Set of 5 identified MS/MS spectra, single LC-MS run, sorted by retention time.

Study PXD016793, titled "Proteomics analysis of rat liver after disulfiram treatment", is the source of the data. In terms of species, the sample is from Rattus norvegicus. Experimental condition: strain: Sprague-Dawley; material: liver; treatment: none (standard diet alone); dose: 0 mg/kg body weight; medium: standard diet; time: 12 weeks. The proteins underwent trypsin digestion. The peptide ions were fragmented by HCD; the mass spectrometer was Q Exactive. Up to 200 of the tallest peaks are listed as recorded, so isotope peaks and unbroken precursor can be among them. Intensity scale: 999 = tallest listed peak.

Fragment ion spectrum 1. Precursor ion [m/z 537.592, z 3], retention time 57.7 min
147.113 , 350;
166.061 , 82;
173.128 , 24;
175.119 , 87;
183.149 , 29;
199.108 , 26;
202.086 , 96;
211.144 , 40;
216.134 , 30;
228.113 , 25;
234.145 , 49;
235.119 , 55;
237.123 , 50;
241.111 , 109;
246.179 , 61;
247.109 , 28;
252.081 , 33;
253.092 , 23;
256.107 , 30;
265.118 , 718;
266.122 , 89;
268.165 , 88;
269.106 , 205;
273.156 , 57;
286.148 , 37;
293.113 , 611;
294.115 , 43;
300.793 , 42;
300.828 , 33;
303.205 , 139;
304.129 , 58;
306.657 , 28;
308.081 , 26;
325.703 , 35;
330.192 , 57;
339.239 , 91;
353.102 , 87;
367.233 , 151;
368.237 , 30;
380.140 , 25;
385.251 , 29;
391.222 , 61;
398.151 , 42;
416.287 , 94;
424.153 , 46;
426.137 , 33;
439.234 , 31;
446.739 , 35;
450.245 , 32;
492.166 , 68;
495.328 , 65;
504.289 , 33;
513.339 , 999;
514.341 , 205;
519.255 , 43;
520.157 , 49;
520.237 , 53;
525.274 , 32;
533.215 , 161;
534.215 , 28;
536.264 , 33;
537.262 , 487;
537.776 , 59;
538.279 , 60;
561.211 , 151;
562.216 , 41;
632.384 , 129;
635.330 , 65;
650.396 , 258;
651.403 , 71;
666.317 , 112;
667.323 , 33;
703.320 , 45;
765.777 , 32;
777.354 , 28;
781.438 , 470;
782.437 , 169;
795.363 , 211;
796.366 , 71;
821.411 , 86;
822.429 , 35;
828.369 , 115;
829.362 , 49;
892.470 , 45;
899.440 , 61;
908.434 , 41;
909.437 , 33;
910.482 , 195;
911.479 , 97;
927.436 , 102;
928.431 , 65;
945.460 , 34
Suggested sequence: KNVNC[+57.0215]SIEESFQR, 0.90
Marked peaks: y1 (175.119); y2-NH3 (286.148); b4-NH3 (439.234); y3 (450.245); y5 (666.317); y5 isotope (667.323); b6 (703.320); y6-H2O (777.354); y6 (795.363); y6 isotope (796.366); b8-H2O (927.436)
Another precursor seems to contribute: YEMHPLGVK [z=2] - y1 (147.113); y2 (246.179); b2 (293.113); y4 (416.287); b3 (424.153); y5 (513.339); b4 (561.211); y6 (650.396); y7 (781.438); b7 (828.369); y8 (910.482)

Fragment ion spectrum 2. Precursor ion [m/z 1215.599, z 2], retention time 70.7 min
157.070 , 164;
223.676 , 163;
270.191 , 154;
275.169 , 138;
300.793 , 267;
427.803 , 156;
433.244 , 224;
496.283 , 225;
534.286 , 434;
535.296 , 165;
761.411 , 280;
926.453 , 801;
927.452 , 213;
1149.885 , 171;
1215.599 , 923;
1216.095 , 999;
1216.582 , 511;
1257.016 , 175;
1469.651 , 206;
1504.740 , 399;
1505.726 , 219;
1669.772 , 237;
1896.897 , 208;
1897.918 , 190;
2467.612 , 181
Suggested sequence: RIPEEVSDHNYESIQVTSAQK, 0.90
Marked peaks: b2 (270.191); y2 (275.169); y4 (433.244); b4 (496.283); y5 (534.286); y7 (761.411); b8 (926.453); b8 isotope (927.452); parent++ (1215.599); parent++ isotope (1216.095); b12 (1469.651); y13 (1504.740); b14 (1669.772); b16 (1896.897)

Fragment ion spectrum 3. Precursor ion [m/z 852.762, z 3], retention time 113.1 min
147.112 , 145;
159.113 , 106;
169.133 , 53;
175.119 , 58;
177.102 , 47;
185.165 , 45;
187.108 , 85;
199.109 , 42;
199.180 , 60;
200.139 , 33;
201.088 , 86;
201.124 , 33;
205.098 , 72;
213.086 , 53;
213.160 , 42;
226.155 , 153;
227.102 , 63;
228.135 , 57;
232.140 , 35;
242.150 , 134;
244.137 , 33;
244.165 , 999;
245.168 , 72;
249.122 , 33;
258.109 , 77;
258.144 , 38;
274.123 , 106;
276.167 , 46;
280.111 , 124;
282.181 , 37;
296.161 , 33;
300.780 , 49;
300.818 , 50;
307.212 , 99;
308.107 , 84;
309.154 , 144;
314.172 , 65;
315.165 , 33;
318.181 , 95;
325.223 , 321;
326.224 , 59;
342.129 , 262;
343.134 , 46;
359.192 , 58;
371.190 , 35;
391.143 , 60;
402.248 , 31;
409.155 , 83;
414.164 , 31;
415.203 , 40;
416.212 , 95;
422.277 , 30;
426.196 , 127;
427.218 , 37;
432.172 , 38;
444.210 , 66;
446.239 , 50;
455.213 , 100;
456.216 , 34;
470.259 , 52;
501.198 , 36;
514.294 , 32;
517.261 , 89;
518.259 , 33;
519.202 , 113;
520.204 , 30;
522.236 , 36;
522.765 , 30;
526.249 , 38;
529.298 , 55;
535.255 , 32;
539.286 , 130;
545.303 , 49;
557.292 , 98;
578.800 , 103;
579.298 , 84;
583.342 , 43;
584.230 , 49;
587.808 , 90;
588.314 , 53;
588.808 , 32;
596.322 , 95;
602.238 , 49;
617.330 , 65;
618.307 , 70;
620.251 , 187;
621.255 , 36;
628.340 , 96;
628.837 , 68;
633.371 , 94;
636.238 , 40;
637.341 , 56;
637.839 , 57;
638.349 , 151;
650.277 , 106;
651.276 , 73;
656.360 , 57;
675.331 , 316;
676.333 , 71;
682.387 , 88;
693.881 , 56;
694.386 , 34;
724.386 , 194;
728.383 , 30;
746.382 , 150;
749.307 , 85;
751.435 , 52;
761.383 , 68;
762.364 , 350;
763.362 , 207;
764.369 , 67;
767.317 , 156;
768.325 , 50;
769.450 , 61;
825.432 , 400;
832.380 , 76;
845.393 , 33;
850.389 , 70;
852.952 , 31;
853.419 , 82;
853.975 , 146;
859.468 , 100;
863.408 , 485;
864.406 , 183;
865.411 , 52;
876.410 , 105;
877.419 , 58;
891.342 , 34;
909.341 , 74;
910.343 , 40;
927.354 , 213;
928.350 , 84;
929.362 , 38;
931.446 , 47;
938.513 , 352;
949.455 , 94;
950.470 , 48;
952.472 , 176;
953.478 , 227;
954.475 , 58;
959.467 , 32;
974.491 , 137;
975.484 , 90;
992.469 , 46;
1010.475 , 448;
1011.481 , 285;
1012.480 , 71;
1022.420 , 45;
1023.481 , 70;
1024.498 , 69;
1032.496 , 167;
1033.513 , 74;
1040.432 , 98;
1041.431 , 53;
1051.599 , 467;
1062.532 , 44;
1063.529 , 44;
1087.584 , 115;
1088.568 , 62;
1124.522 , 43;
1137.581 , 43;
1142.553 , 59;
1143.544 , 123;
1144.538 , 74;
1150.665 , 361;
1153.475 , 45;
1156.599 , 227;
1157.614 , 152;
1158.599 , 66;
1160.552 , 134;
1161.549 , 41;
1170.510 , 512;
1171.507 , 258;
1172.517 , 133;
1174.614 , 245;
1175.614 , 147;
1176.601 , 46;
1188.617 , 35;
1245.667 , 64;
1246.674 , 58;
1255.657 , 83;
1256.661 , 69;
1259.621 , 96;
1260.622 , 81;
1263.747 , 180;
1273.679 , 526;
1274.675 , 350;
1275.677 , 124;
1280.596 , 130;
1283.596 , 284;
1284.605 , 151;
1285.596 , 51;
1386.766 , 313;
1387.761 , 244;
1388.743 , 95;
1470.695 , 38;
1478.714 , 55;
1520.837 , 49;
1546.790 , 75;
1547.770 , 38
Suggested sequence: KPVPPNPEDLSVIC[+57.0215]FTSGTTGDPK, 0.99
Marked peaks: y1 (147.112); int SV-CO (159.113); int VI-CO (185.165); int SV (187.108); int PE-CO (199.109); int LS (201.124); int DP (213.086); int VI (213.160); b2 (226.155); int PE (227.102); y2 (244.165); y2 isotope (245.168); int FT (249.122); int IC[+57.0215] (274.123); int C[+57.0215]F-CO (280.111); b3-H2O (307.212); int C[+57.0215]F (308.107); int PPN (309.154); b3 (325.223); b3 isotope (326.224); int PED (342.129); int PED isotope (343.134); y3 (359.192); int C[+57.0215]FT-H2O (391.143); int C[+57.0215]FT (409.155); y4 (416.212); b4 (422.277); int PEDL (455.213); int PEDL isotope (456.216); y5 (517.261); int IC[+57.0215]FT (522.236); b11-H2O++ (578.800); b11-H2O++ isotope (579.298); b11++ (587.808); b11++ isotope (588.314); y6 (618.307); b12-H2O++ (628.340); b12-H2O++ isotope (628.837); b6 (633.371); b12++ (637.341); b12++ isotope (637.839); int PPNPED (650.277); int PPNPED isotope (651.276); y7 (675.331); y7 isotope (676.333); b13++ (693.881); b13++ isotope (694.386); y8 (762.364); y8 isotope (763.362); y8 2nd isotope (764.369); y9-H2O (845.393); b8 (859.468); y9 (863.408); y9 isotope (864.406); y9 2nd isotope (865.411); b9 (974.491); y10-H2O (992.469); y10 (1010.475); y10 isotope (1011.481); y10 2nd isotope (1012.480); b10 (1087.584); y11-NH3 (1153.475); b11-H2O (1156.599); y11 (1170.510); y11 isotope (1171.507); y11 2nd isotope (1172.517); b11 (1174.614); b11 isotope (1175.614); b12-H2O (1255.657); b12-H2O isotope (1256.661); b12 (1273.679); b12 isotope (1274.675); b12 2nd isotope (1275.677); y12 (1283.596); y12 isotope (1284.605); b13 (1386.766); b13 isotope (1387.761); b14 (1546.790)

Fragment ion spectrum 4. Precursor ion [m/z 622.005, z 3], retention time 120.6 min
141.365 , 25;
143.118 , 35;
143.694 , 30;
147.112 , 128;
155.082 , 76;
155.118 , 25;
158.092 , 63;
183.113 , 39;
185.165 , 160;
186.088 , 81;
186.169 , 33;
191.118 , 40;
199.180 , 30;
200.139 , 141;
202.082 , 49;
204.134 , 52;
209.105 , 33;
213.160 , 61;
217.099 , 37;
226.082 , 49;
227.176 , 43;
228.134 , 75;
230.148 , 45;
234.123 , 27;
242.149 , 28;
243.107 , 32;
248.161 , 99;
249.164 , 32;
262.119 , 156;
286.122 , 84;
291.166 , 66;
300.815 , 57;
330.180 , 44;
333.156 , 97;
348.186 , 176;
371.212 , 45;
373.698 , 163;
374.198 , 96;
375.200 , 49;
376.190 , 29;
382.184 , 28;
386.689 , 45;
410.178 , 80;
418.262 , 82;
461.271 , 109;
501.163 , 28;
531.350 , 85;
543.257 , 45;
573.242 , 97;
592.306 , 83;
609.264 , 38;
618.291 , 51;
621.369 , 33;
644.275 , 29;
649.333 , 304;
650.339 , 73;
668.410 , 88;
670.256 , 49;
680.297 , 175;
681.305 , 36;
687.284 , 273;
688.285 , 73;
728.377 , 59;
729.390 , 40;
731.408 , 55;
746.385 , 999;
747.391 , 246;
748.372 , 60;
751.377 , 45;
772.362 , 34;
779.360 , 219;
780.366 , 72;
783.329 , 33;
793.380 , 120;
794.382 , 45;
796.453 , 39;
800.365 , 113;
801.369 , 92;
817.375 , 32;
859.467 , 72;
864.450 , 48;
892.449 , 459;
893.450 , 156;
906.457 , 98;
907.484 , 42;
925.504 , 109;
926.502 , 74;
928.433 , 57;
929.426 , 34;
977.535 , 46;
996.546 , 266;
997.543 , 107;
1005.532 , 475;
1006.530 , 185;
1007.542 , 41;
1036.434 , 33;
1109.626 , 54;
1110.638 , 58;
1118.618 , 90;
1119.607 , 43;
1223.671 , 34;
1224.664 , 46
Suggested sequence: VGEGEHAVLLLPGMLGSGK, 0.99
Marked peaks: y1 (147.112); int PG (155.082); int VL-CO (185.165); int VL-CO isotope (186.169); int LL-CO (199.180); int GSG (202.082); y2 (204.134); int HA (209.105); int VL (213.160); int LL (227.176); int PGM (286.122); y3 (291.166); y4-H2O (330.180); y4 (348.186); y8++ (373.698); y8++ isotope (374.198); y5 (461.271); int PGMLGS (543.257); y6 (592.306); b6 (609.264); y7 (649.333); y7 isotope (650.339); b7 (680.297); b7 isotope (681.305); y8-H2O (728.377); y8 (746.385); y8 isotope (747.391); a8 (751.377); b8 (779.360); b8 isotope (780.366); y9 (859.467); a9 (864.450); b9 (892.449); b9 isotope (893.450); a10 (977.535); b10 (1005.532); b10 isotope (1006.530); b10 2nd isotope (1007.542); b11 (1118.618)

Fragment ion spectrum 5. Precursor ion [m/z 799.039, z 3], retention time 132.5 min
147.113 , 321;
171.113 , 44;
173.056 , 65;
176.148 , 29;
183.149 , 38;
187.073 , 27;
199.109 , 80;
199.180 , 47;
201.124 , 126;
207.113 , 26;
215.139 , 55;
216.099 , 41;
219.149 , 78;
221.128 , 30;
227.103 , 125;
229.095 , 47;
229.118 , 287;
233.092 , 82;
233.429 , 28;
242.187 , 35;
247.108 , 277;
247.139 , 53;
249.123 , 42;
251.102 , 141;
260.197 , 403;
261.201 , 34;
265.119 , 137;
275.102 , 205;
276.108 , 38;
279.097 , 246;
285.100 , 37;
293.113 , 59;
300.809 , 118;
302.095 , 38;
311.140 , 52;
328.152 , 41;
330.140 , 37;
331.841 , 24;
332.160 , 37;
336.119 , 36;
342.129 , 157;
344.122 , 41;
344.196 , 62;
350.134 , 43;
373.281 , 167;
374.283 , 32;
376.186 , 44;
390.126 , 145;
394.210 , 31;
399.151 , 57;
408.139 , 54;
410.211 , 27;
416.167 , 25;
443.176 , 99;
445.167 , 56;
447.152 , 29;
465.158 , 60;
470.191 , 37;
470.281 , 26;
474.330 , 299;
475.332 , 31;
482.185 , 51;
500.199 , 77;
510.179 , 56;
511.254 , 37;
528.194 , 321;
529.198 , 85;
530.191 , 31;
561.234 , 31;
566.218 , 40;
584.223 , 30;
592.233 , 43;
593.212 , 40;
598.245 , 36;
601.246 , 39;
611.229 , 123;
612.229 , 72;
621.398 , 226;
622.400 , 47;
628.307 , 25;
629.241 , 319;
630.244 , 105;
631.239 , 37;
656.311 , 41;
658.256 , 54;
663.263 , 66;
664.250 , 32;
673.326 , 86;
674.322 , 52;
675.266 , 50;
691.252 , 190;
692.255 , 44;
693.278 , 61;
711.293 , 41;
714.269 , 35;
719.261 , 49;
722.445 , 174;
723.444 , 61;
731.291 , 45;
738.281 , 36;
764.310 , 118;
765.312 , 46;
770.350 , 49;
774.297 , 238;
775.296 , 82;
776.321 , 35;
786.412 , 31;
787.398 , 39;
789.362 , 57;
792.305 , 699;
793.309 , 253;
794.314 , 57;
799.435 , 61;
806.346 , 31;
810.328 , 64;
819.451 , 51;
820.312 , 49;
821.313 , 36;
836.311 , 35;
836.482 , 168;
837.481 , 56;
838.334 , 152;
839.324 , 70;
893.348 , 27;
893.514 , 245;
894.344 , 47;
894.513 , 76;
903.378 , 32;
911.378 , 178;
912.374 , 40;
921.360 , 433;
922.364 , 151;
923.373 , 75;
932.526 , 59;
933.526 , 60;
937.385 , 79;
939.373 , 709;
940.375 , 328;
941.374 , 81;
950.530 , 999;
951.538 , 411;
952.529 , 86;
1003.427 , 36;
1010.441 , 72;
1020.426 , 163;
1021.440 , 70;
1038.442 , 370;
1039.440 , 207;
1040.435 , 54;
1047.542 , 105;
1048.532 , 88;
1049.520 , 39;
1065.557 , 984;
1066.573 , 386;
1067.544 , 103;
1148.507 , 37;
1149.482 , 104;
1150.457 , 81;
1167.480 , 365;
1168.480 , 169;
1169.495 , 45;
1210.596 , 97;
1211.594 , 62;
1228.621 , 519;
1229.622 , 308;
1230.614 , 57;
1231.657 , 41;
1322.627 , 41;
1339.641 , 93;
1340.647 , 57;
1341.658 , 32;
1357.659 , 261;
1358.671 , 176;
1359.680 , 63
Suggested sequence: TPEDGEYFVEYDGGNTFTILK, 0.99
Marked peaks: y1 (147.113); a2 (171.113); int DG (173.056); int GE (187.073); b2 (199.109); int VE-CO (201.124); int TI (215.139); int NT (216.099); int TF-CO (221.128); int PE (227.103); int GGN (229.095); int VE (229.118); y2-H2O (242.187); int TF (249.123); int YD-CO (251.102); y2 (260.197); y2 isotope (261.201); int EY-CO (265.119); int EY-H2O (275.102); int EY-H2O isotope (276.108); int YD (279.097); int EY (293.113); int YF (311.140); b3 (328.152); int GGNT (330.140); int YDG (336.119); int PED (342.129); int DGGN (344.122); int GEY (350.134); y3 (373.281); y3 isotope (374.283); int FVE (376.186); int PEDG (399.151); int EYD (408.139); int YFV (410.211); b4 (443.176); y4 (474.330); y4 isotope (475.332); b5-H2O (482.185); b5 (500.199); int PEDGE (528.194); int PEDGE isotope (529.198); a6 (601.246); b6-H2O (611.229); b6-H2O isotope (612.229); y5 (621.398); y5 isotope (622.400); b6 (629.241); b6 isotope (630.244); y6 (722.445); y6 isotope (723.444); a7 (764.310); a7 isotope (765.312); b7-H2O (774.297); b7-H2O isotope (775.296); b7 (792.305); b7 isotope (793.309); b7 2nd isotope (794.314); y7 (836.482); y7 isotope (837.481); y8 (893.514); y8 isotope (894.513); a8 (911.378); a8 isotope (912.374); b8-H2O (921.360); b8-H2O isotope (922.364); b8-H2O 2nd isotope (923.373); y9-H2O (932.526); y9-H2O isotope (933.526); b8 (939.373); b8 isotope (940.375); b8 2nd isotope (941.374); y9 (950.530); y9 isotope (951.538); a9 (1010.441); b9-H2O (1020.426); b9 (1038.442); b9 isotope (1039.440); b9 2nd isotope (1040.435); y10-H2O (1047.542); y10-NH3 (1048.532); y10 (1065.557); b10-H2O (1149.482); b10 (1167.480); b10 isotope (1168.480); y11 (1228.621); y11 isotope (1229.622); y12-H2O (1339.641); y12-H2O isotope (1340.647); y12-H2O 2nd isotope (1341.658); y12 (1357.659); y12 isotope (1358.671); y12 2nd isotope (1359.680)